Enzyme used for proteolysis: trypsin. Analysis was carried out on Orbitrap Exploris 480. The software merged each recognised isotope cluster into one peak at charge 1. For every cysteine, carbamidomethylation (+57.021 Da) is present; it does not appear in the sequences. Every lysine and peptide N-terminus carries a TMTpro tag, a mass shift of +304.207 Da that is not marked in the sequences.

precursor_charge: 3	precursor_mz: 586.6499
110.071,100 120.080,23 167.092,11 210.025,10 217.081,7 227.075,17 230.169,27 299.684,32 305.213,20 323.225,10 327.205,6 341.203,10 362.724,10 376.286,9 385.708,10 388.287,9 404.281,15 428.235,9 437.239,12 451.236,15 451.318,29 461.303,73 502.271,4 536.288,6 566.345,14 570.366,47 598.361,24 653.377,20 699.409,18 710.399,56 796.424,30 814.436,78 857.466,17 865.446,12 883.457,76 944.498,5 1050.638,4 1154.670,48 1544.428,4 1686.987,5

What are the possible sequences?
VGHTDSFGSDK
Estimated confidence: confident
Could also be: none close

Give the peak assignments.
110.071 immonium H
120.080 immonium F
217.081 int TD
299.684 b3 2+
305.213 cleaved tag
341.203 b4-H2O 2+
376.286 a1
404.281 b1
451.236 b6 2+
451.318 y1
461.303 b2
566.345 y2
570.366 a3
598.361 b3
653.377 y3
699.409 b4
710.399 y4
796.424 b5-H2O
814.436 b5
857.466 y5
883.457 b6-H2O
944.498 y6

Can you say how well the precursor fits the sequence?
The m/z calculates to 586.6486, so the error is +2.1 ppm.